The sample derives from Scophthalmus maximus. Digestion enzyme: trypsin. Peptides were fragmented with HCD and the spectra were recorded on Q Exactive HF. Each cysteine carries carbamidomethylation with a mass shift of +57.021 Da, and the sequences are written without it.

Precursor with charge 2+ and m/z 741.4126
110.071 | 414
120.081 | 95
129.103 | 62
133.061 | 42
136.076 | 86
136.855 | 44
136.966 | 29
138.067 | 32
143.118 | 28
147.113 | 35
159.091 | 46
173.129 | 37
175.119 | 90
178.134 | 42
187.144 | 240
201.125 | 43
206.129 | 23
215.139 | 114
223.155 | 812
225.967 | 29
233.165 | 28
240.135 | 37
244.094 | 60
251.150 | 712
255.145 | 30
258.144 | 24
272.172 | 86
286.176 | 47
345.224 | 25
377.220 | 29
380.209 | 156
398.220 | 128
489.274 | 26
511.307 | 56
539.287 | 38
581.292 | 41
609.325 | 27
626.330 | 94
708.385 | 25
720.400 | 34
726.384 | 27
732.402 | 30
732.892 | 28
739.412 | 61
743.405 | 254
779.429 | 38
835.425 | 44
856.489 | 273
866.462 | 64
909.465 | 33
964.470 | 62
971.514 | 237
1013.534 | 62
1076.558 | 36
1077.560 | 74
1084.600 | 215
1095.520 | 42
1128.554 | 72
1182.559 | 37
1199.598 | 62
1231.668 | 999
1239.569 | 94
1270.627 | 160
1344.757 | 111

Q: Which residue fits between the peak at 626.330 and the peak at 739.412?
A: The spacing comes out at 113.082. That corresponds to leucine or isoleucine (L/I), residue mass 113.084.

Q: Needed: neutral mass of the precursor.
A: Subtract 1.00728 from the m/z and multiply the result by 2: 1480.811 Da.

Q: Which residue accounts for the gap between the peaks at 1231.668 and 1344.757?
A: A difference of 113.089 is observed; it matches leucine or isoleucine (L/I), residue mass 113.084.

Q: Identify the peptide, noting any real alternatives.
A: HIFIDLPTLQER
ID confidence: 0.99

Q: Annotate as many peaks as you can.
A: {"110.071": "imm. H", "120.081": "imm. F", "175.119": "y1", "187.144": "internal TL-CO", "215.139": "internal TL", "223.155": "a2", "251.150": "b2", "380.209": "b3-H2O", "398.220": "b3", "489.274": "internal IFID", "511.307": "b4", "626.330": "b5", "726.384": "y6-NH3", "732.402": "precursor-H2O²⁺", "732.892": "precursor-NH3²⁺", "739.412": "b6", "743.405": "y6", "856.489": "y7", "971.514": "y8", "1084.600": "y9", "1231.668": "y10", "1344.757": "y11"}
Further peaks fit a co-eluting peptide: DQGSMEDFVEGLR (2+, m/z 741.83): b2 244.094, y3 345.224, y6 720.400, y8 964.470, y9 1095.520, y11 1239.569